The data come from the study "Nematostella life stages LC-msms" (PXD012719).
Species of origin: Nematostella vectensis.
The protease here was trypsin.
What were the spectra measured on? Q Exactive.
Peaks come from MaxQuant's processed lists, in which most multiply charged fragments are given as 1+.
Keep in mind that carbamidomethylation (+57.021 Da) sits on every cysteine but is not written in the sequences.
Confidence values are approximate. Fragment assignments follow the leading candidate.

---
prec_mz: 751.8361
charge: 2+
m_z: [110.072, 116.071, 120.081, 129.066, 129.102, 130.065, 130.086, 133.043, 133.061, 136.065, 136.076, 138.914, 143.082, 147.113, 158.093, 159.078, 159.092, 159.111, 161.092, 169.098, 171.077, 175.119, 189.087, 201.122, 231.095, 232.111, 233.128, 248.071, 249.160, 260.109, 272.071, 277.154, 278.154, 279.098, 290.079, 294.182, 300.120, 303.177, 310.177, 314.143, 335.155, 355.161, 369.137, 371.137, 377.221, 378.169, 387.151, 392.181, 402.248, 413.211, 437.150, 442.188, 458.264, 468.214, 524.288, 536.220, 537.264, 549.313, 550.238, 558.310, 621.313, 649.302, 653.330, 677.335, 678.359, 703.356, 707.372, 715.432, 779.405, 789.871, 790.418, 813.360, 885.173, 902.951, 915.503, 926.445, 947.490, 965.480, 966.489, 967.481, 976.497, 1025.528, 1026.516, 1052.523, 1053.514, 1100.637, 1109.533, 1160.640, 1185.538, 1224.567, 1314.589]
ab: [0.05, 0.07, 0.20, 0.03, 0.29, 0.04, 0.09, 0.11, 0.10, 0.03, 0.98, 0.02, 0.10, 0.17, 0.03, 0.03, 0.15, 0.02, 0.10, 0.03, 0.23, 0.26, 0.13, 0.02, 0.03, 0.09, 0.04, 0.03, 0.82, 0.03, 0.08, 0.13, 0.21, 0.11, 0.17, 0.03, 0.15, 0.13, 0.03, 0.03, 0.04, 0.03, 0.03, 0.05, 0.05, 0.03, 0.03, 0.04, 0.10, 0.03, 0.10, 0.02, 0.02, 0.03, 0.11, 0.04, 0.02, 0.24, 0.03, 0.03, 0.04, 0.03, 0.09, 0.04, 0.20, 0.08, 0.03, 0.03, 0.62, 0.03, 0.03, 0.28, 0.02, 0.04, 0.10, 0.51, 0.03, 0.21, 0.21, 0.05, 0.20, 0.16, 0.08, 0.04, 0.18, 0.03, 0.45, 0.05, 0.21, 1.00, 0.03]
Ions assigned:
147.113: y1 +K
278.154: y2 +M
377.221: y3 +V
524.288: y4 +F
653.330: y5 +E
813.360: y6 +C
926.445: y7 +L
1185.538: y9 +CV
1314.589: y10 +E
189.087: b2 +ST
129.102: y1-18
130.086: y1-17
171.077: b2-18
300.120: b3-18
161.092: a2
437.150: int. CEF
536.220: int. CEFV
120.081: immonium F
133.043: immonium C(cam)
Top hit: STECVLCEFVMK (99%)
Modified residues: only the fixed ones
Monoisotopic mass: 1501.6615 Da
Precursor mass error: -2.6 ppm
Share of listed intensity explained: 27%
Backbone bonds with an ion: 9 of 11
Taxon: Nematostella vectensis
Specificity: one end was not made by the enzyme
Order taken from the database: S1-T2, C4-V5